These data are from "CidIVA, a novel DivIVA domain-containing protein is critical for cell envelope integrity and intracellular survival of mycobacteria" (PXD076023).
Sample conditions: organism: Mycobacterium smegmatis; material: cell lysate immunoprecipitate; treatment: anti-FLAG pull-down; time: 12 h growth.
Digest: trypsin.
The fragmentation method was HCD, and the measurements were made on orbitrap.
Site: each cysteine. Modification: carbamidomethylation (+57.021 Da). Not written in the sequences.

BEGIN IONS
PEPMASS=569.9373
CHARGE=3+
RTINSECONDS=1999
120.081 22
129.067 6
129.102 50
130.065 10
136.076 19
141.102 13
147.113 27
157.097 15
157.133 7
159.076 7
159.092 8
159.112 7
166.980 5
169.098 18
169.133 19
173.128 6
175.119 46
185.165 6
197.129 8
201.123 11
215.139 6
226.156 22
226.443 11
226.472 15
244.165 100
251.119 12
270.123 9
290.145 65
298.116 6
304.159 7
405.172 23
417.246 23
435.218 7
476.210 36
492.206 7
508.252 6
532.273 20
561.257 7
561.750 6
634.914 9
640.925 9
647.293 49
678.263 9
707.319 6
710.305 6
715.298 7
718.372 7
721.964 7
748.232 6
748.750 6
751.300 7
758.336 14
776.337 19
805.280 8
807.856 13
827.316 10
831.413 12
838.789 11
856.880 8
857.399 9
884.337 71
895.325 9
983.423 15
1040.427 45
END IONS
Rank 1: VGFHLYNTEDDLER - 0.99
Theoretical neutral mass: 1706.7900 Da
Intensity explained: 28%
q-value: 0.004
Residues whose order the peaks leave open: V1-G2, F3-N7
Explained peaks: 120.08: immonium F; 129.10: a2+; 136.08: immonium Y; 157.10: b2+; 175.12: y1+; 304.16: y2+; 417.25: y3+; 532.27: y4+; 647.29: y5+; 758.34: y6-H2O+; 776.34: y6+; 831.41: b7+